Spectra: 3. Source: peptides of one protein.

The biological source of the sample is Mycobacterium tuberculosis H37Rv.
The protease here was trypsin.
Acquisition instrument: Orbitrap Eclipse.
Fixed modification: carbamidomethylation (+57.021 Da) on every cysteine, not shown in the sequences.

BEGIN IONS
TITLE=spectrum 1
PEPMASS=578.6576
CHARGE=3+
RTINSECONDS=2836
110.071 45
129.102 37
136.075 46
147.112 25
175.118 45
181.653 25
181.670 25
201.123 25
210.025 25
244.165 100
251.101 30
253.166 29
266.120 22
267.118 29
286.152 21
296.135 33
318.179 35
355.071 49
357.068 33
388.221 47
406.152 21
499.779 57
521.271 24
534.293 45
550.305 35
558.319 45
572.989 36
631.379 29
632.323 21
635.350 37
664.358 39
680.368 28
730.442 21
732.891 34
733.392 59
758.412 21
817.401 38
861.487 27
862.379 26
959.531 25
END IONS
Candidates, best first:
1. LRHPDRPAGVPYVTR 0.99
Peak labels: 175.118: y1; 635.350: y5; 318.179: y5²⁺; 959.531: y9; 558.319: y10²⁺; 664.358: y12²⁺; 732.891: y13²⁺; 388.221: b6²⁺; 550.305: b10²⁺; 680.368: b12²⁺; 521.271: y4-NH3; 253.166: b2-NH3; 758.412: b6-NH3; 201.123: int. VT; 110.071: H immonium; 136.075: Y immonium; 733.392: y13²⁺ iso1

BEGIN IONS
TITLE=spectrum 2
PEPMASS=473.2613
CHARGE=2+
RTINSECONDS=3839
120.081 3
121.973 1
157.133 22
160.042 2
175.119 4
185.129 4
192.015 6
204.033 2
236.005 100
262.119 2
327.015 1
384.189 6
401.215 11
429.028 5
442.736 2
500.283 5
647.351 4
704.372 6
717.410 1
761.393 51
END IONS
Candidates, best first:
1. ALGGFVPER 0.99
Peak labels: 175.119: y1; 401.215: y3; 500.283: y4; 647.351: y5; 704.372: y6; 761.393: y7; 185.129: b2; 384.189: y3-NH3; 157.133: a2; 262.119: int. GGF; 120.081: F immonium

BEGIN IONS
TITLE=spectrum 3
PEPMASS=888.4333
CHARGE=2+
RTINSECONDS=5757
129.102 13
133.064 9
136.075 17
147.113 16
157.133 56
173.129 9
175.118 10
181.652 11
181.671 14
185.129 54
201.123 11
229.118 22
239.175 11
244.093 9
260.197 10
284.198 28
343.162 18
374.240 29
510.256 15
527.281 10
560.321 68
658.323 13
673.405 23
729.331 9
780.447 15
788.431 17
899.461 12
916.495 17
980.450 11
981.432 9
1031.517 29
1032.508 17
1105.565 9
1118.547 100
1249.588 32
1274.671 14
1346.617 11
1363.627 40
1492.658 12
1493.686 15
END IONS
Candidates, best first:
1. ALVENMSDQDIWNLK 0.99
Peak labels: 147.113: y1; 260.197: y2; 374.240: y3; 560.321: y4; 673.405: y5; 788.431: y6; 916.495: y7; 1031.517: y8; 1118.547: y9; 1249.588: y10; 1363.627: y11; 1492.658: y12; 185.129: b2; 284.198: b3; 527.281: b5; 658.323: b6; 129.102: y1-H2O; 899.461: y7-NH3; 1346.617: y11-NH3; 510.256: b5-NH3; 157.133: a2; 201.123: int. VE-CO; 229.118: int. VE; 244.093: int. EN; 343.162: int. VEN

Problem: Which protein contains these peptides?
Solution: Pyruvate dehydrogenase E1 component (aceE, P9WIS9).

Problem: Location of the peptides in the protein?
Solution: ALVENMSDQDIWNLK (376-390), ALGGFVPER (491-499), LRHPDRPAGVPYVTR (812-826).

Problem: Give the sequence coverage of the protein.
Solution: Sequence coverage is 4% (39 of 930 residues).